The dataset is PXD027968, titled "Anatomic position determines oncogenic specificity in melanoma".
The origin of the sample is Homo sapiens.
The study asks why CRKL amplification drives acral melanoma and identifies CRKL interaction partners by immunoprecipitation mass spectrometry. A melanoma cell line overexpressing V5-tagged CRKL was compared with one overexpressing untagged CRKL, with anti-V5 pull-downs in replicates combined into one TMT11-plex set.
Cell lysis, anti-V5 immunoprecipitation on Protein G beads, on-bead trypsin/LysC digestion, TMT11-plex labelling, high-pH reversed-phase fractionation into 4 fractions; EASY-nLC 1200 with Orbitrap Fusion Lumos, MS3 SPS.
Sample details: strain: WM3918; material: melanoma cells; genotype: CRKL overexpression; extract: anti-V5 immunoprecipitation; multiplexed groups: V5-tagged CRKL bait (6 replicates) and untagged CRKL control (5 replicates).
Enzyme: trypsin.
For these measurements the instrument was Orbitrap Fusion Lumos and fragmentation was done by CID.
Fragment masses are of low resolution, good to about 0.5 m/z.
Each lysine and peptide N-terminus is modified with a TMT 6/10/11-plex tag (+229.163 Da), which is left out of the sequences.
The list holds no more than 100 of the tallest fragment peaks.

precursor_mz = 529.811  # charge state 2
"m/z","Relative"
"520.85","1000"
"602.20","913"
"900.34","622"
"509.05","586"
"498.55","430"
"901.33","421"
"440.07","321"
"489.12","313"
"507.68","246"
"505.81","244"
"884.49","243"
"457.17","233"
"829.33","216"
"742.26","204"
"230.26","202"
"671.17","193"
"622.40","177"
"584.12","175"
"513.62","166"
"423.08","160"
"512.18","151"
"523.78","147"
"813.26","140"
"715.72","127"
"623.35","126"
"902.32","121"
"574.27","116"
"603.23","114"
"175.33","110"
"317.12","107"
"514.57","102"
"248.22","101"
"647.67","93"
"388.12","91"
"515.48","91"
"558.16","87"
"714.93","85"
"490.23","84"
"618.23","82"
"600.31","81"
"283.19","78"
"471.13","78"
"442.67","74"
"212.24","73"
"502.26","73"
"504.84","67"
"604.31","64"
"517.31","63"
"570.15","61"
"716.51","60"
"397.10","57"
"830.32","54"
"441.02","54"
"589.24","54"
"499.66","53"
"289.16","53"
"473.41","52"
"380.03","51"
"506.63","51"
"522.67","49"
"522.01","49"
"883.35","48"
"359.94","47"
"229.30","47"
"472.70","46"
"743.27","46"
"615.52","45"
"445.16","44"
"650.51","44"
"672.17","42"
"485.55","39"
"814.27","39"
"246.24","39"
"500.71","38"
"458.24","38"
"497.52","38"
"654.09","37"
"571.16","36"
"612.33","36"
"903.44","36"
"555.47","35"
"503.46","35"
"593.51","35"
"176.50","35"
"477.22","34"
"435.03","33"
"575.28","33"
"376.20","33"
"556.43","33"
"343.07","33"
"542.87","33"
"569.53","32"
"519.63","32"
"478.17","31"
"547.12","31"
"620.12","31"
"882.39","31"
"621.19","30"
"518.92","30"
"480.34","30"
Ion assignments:
457.17	y4
570.15	y5
671.17	y6
742.26	y7
317.12	b1
388.12	b2
489.12	b3
602.20	b4
813.26	b6
884.49	b7
343.07	y3-NH3
471.13	b3-H2O
584.12	b4-H2O
289.16	a1
520.85	precursor-H2O^2
458.24	y4 13C
490.23	b3 13C
603.23	b4 13C
672.17	y6 13C
743.27	y7 13C
814.27	b6 13C
Call: SATIPNAR
Certainty: 99%
Modifications: only the fixed ones
Formula: C42[13C]4H80N13[15N]O14
Calculated monoisotopic mass: 1057.6083 Da
Matched intensity: 35%
Cleavages seen: 6 of 7
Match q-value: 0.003
Protein match: Exosome RNA helicase MTR4 (MTREX, P42285)
Location: 283-290
Observed mass: 1057.607 Da
Termini: one end was not made by the enzyme